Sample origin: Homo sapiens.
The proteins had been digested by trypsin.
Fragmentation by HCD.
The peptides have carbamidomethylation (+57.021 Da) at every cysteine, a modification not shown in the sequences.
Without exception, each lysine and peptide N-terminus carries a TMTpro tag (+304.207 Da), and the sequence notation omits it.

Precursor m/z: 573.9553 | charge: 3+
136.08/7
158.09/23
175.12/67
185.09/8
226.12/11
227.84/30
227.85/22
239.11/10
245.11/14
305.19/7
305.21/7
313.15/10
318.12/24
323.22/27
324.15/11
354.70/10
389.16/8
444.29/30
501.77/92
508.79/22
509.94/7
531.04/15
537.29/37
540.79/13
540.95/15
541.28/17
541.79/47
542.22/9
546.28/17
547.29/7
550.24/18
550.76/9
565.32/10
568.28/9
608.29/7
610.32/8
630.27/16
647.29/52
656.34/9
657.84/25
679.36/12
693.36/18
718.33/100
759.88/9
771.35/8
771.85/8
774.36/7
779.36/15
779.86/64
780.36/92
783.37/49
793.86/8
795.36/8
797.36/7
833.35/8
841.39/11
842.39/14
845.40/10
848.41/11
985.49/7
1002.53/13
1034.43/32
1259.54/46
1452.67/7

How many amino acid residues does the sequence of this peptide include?
Residues: 14.

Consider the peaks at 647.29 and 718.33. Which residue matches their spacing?
The observed gap, 71.04, agrees with the residue mass of alanine (A), 71.04.

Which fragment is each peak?
158.09 y1-NH3
175.12 y1
185.09 PS internal
226.12 PQ internal
305.21 cleaved tag
313.15 APSG internal
318.12 y2-NH3
324.15 y6²⁺
389.16 y3-NH3
501.77 b7²⁺
537.29 b8²⁺
542.22 PQGGSD internal
550.24 y5
568.28 precursor-NH3³⁺
630.27 y13²⁺
647.29 y6
657.84 b11²⁺
693.36 b12²⁺
718.33 y7
833.35 y8
985.49 b7-NH3
1002.53 b7
1034.43 y11
1259.54 y13

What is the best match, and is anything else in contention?
RPQGGSDAPSGACR, probability 99%